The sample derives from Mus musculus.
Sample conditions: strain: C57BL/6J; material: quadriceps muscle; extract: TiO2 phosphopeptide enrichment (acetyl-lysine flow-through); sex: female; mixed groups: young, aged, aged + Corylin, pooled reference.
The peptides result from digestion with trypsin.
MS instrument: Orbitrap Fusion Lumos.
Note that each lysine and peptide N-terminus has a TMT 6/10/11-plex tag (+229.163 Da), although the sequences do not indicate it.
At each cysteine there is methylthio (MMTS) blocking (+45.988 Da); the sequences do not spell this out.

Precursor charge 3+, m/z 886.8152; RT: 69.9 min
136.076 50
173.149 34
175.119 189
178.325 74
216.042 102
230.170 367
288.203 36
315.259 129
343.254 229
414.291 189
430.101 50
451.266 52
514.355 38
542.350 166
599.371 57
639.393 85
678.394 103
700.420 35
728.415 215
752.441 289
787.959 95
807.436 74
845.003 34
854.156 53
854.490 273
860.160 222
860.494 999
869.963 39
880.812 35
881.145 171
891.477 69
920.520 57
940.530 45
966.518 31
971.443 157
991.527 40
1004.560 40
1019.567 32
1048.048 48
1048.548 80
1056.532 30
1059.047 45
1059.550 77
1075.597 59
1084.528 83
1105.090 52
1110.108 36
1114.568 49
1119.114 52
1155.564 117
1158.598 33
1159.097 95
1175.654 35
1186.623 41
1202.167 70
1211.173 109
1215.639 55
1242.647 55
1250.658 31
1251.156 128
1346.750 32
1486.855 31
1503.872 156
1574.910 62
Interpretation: LAQGEY(ph)IAPEKIENIYLR
Estimated probability: 0.99
Alternative assignments: -
Formula: C113[13C]8H195N26[15N]2O36P
Precursor error: +0.1 ppm
Intensity explained: 59%
Bonds covered: 16 of 17
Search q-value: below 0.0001
Taxon: Mus musculus
Neutral mass: 2657.424 Da
Residues the ladder does not order: P9-E10
Peak assignments:
* 136.076 = Imm-Y
* 175.119 = y_1
* 216.042 = Imm-Y(ph)
* 230.170 = intact tag
* 288.203 = y_2
* 315.259 = a_1
* 343.254 = b_1
* 414.291 = b_2
* 430.101 = internal GEY(ph)
* 451.266 = y_3
* 514.355 = a_3
* 542.350 = b_3
* 599.371 = b_4
* 639.393 = y_8++
* 678.394 = y_5
* 700.420 = a_5
* 728.415 = b_5
* 752.441 = y_10++
* 787.959 = y_11++
* 807.436 = y_6
* 854.156 = p-H3PO4+++
* 869.963 = b_11++
* 880.812 = p-H2O+++
* 881.145 = p-NH3+++
* 920.520 = y_7
* 940.530 = internal PEKIEN
* 971.443 = b_6
* 1048.048 = b_14++
* 1048.548 = b_14++ 13C
* 1056.532 = a_7
* 1059.047 = y_15++
* 1059.550 = y_15++ 13C
* 1084.528 = b_7
* 1114.568 = y_16-NH3++
* 1155.564 = b_8
* 1158.598 = y_17++
* 1486.855 = y_10-NH3
* 1503.872 = y_10
* 1574.910 = y_11